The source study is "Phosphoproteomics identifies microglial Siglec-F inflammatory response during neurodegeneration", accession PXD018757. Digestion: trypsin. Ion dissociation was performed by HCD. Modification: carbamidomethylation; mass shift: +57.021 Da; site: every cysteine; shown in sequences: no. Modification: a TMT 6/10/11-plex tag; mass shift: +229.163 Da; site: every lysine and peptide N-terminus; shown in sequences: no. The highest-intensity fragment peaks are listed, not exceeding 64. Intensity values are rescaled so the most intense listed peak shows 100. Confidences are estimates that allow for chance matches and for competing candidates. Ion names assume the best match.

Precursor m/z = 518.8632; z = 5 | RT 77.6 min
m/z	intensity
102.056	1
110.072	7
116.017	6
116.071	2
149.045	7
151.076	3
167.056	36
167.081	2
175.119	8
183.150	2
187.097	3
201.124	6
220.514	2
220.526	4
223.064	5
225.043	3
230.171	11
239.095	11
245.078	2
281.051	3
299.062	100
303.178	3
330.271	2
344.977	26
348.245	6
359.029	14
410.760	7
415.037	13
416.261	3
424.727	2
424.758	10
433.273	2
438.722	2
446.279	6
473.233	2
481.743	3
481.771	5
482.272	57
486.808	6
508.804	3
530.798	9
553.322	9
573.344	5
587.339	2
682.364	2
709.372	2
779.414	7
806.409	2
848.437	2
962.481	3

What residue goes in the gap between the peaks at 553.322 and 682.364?
Difference 129.042, in line with glutamate (E) (residue mass 129.043).

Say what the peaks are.
175.119  y1 +R
303.178  y2 +Q
416.261  y3 +I
553.322  y4 +H
682.364  y5 +E
779.414  y6 +P
424.758  b3++ +TCK
482.272  b4++ +D
530.798  b5++ +P
587.339  b6++ +I
709.372  b8++ +ED
848.437  y7-H3PO4
424.727  y7-H3PO4++
962.481  y8-H3PO4
481.743  y8-H3PO4++
102.056  immonium E
110.072  immonium H
230.171  whole tag

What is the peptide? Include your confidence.
TCKDPIEDINS(ph)PEHIQR (0.99)